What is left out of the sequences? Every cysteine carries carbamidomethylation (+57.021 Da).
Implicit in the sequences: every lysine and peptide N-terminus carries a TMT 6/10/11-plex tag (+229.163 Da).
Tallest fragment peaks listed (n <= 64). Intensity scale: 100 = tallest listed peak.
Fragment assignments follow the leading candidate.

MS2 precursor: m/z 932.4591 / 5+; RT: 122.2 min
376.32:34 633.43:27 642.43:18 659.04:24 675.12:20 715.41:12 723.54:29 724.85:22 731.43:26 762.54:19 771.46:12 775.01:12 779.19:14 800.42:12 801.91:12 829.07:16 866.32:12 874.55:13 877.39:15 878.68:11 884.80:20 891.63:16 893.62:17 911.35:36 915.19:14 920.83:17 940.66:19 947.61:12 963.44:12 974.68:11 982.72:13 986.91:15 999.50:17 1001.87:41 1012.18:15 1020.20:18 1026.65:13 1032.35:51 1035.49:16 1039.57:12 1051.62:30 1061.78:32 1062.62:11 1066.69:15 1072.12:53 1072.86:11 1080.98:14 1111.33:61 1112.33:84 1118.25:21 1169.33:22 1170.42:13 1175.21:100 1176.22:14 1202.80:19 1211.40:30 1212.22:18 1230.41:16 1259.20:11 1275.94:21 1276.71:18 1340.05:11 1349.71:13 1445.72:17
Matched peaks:
| m/z | ion |
|---|---|
| 376.32 | y1 |
| 642.43 | y3 |
| 771.46 | y4 |
| 675.12 | y9++ |
| 1445.72 | y10 |
| 723.54 | y10++ |
| 1066.69 | y16++ |
| 1175.21 | y27+++ |
| 999.50 | b8 |
| 829.07 | b13++ |
| 877.39 | b14++ |
| 800.42 | b19+++ |
| 1072.12 | b26+++ |
| 1259.20 | b31+++ |
| 1001.87 | y23+++ or y15++ |
Proposed peptide: LTAAQALTHPFFEPFRDPEEETEAQQPFDDSLEHEK (90%)
Modified residues: only the fixed ones; Calculated monoisotopic mass: 4657.2655 Da; Precursor mass error: -1.4 ppm; Explained intensity: 29%; From protein: Mitogen-activated protein kinase 13 (MAPK13, O15264); Protein positions: 297-332; Observed mass: 4657.259 Da; Residues the ladder does not order: L1-T8, P10-E13, F15-E19, E21-Q26, F28-S31, H34-E35

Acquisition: In terms of species, the sample is from Homo sapiens. Recorded for this sample: fraction: 17. Digested with trypsin. Instrument: Orbitrap Fusion Lumos (fragmentation by CID). Fragment tolerance: 0.5 m/z.